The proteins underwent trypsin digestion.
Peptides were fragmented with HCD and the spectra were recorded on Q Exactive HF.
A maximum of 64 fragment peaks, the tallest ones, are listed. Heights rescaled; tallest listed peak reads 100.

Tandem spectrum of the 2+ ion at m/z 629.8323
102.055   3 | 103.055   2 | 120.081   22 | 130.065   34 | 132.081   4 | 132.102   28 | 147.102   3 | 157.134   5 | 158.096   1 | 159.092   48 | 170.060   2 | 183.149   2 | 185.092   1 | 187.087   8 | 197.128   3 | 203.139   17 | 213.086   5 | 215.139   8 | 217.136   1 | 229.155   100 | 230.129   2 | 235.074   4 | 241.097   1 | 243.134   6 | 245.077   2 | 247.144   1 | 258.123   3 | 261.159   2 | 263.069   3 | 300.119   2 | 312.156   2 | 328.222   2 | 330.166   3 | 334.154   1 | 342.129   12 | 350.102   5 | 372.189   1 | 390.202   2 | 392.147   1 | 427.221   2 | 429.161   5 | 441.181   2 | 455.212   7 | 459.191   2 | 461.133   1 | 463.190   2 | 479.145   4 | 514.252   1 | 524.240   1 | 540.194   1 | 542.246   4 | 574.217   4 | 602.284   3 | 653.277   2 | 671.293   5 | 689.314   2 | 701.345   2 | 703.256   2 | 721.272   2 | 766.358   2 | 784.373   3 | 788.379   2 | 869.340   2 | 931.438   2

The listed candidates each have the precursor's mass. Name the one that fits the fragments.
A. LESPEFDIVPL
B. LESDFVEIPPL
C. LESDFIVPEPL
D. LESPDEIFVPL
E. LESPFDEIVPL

D, LESPDEIFVPL. Matching the b and y ions to the spectrum gives 7 for A, 4 for B, 4 for C, 10 for D and 8 for E.

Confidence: firm, 99%
Annotated peaks: 102.055 imm. E, 120.081 imm. F, 132.102 y1, 185.092 int. SP, 197.128 int. VP, 213.086 int. PD, 215.139 a2, 229.155 y2, 243.134 b2, 245.077 int. DE, 247.144 int. FV, 261.159 int. IF, 300.119 int. SPD, 312.156 b3-H2O, 328.222 y3, 330.166 b3, 342.129 int. PDE, 372.189 int. EIF-H2O, 390.202 int. EIF, 427.221 b4, 429.161 int. ESPD, 455.212 int. PDEI, 514.252 a5, 524.240 b5-H2O, 542.246 b5, 602.284 int. PDEIF, 653.277 b6-H2O, 671.293 b6, 766.358 b7-H2O, 784.373 b7, 931.438 b8